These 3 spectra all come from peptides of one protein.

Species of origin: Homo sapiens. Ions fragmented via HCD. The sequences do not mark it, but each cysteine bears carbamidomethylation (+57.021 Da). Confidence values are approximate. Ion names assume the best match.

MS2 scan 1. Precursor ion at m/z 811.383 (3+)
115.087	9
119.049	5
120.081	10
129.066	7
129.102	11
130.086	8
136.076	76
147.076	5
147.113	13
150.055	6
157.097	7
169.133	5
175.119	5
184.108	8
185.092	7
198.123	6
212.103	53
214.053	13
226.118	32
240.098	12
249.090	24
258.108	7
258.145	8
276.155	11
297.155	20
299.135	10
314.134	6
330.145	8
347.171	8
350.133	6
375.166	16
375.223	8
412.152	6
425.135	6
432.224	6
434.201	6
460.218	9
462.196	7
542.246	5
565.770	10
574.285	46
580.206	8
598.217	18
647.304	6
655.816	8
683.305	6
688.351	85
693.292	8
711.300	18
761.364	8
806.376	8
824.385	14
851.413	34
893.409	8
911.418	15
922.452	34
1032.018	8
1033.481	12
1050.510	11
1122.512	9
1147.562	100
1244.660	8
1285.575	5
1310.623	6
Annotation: 147.113 [y1 +K], 276.155 [y2 +E], 375.223 [y3 +V], 688.351 [y6 +PSE], 851.413 [y7 +Y], 922.452 [y8 +A], 1050.510 [y9 +Q], 1147.562 [y10 +P], 574.285 [y10^2], 1310.623 [y11 +Y], 655.816 [y11^2], 761.364 [y13^2 +PN], 249.090 [b2 +TM[+15.9949]], 412.152 [b3 +Y], 598.217 [b5 +GE], 711.300 [b6 +I], 824.385 [b7 +L], 911.418 [b8 +S], 1122.512 [b10 +PN], 1285.575 [b11 +Y], 129.102 [y1-18], 130.086 [y1-17], 258.145 [y2-18], 1033.481 [y9-17], 565.770 [y10-17^2], 647.304 [y11-17^2], 185.092 [b2-64], 580.206 [b5-18], 693.292 [b6-18], 806.376 [b7-18], 893.409 [b8-18], 683.305 [a6], 184.108 [internal PN-28], 198.123 [internal PQ-28], 212.103 [internal PN], 226.118 [internal PQ], 297.155 [internal PQA], 299.135 [internal SPN], 314.134 [internal PSE], 350.133 [internal YGE], 375.166 [internal PNY], 460.218 [internal YPQA], 462.196 [internal SPNY], 542.246 [internal PSEVE], 136.076 [imm Y]
Proposed peptide: TM[+15.9949]YGEILSPNYPQAYPSEVEK (very strong)

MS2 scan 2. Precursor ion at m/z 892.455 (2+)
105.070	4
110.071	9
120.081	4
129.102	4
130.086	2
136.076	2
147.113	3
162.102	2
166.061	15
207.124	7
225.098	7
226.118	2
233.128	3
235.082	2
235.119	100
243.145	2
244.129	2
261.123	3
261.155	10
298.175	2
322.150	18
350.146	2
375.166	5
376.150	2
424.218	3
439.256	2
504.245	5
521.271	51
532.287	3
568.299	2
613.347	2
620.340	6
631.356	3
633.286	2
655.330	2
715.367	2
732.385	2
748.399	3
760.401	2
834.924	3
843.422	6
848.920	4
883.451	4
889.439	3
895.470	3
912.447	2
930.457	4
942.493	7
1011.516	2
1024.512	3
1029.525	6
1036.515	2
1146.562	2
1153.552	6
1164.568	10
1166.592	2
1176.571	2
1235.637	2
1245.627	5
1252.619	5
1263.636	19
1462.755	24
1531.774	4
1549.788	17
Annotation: 147.113 [y1 +K], 261.155 [y2 +N], 424.218 [y3 +Y], 521.271 [y4 +P], 620.340 [y5 +V], 748.399 [y6 +Q], 895.470 [y7 +F], 1024.512 [y8 +E], 1153.552 [y9 +E], 1252.619 [y10 +V], 1462.755 [y12 +PI], 1549.788 [y13 +S], 235.119 [b2 +PH], 322.150 [b3 +S], 532.287 [b5 +PI], 631.356 [b6 +V], 760.401 [b7 +E], 889.439 [b8 +E], 1036.515 [b9 +F], 1164.568 [b10 +Q], 1263.636 [b11 +V], 129.102 [y1-18], 130.086 [y1-17], 243.145 [y2-18], 244.129 [y2-17], 504.245 [y4-17], 1531.774 [y13-18], 834.924 [y14-18^2], 613.347 [b6-18], 1146.562 [b10-18], 1245.627 [b11-18], 207.124 [a2], 1235.637 [a11], 883.451 [prec-18^2], 225.098 [internal HS], 233.128 [internal PY-28], 261.123 [internal PY], 298.175 [internal SPI], 375.166 [internal PYN], 439.256 [internal PIVE], 568.299 [internal PIVEE], 715.367 [internal PIVEEF], 110.071 [imm H], 120.081 [imm F], 136.076 [imm Y]
Proposed peptide: PHSPIVEEFQVPYNK (very strong)

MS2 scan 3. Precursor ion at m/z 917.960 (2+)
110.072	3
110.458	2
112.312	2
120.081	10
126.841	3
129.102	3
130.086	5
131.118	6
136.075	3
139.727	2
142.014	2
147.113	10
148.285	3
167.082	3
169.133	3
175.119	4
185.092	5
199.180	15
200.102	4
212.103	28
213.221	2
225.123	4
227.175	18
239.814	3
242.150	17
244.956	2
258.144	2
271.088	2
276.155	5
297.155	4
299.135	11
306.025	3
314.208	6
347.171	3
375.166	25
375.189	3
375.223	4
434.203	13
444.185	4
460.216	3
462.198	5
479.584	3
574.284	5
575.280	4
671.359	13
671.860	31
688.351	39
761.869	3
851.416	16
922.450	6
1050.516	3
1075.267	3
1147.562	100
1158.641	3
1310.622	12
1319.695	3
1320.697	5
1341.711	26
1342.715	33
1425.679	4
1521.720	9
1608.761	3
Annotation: 147.113 [y1 +K], 276.155 [y2 +E], 375.223 [y3 +V], 688.351 [y6 +PSE], 851.416 [y7 +Y], 922.450 [y8 +A], 1050.516 [y9 +Q], 574.284 [y10^2 +P], 1310.622 [y11 +Y], 1521.720 [y13 +PN], 1608.761 [y14 +S], 227.175 [b2 +IL], 314.208 [b3 +S], 129.102 [y1-18], 130.086 [y1-17], 258.144 [y2-18], 199.180 [a2], 167.082 [internal SP-18], 185.092 [internal SP], 200.102 [internal QA], 212.103 [internal PN], 297.155 [internal PQA], 299.135 [internal SPN], 375.166 [internal PNY], 460.216 [internal YPQA], 462.198 [internal SPNY], 136.075 [imm Y]
Proposed peptide: ILSPNYPQAYPSEVEK (very strong)

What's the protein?
Complement C1s subcomponent (C1S, P09871).

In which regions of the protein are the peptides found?
TMYGEILSPNYPQAYPSEVEK (18-38), ILSPNYPQAYPSEVEK (23-38), PHSPIVEEFQVPYNK (91-105).

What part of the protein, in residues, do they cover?
They cover 5% of the protein, 36 of its 688 residues.